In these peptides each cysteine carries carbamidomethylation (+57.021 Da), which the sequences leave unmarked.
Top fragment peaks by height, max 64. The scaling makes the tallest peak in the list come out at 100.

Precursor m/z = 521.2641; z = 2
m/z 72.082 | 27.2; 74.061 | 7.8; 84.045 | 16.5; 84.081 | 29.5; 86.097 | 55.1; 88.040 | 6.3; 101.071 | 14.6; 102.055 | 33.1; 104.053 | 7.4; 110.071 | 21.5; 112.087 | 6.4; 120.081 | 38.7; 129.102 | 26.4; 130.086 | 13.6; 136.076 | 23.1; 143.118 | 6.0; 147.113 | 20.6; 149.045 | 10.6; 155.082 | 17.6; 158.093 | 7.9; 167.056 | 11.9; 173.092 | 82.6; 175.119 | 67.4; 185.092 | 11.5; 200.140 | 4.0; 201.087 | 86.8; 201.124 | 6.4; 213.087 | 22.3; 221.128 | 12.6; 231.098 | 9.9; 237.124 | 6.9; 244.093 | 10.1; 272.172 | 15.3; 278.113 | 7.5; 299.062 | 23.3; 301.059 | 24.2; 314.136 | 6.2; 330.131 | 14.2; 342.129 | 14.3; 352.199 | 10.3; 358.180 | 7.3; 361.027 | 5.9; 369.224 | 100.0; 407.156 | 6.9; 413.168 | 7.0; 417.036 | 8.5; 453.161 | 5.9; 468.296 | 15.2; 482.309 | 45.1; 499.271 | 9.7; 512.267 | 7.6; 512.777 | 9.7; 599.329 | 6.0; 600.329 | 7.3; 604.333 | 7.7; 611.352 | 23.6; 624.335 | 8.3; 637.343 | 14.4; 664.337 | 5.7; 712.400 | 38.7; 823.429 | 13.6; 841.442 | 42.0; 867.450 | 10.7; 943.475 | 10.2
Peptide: unknown

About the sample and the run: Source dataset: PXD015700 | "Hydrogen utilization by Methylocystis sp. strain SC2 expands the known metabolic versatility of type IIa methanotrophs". Species sampled: Methylocystis hydrogenophila. Protein cleavage by trypsin. Analysis was carried out on Q Exactive.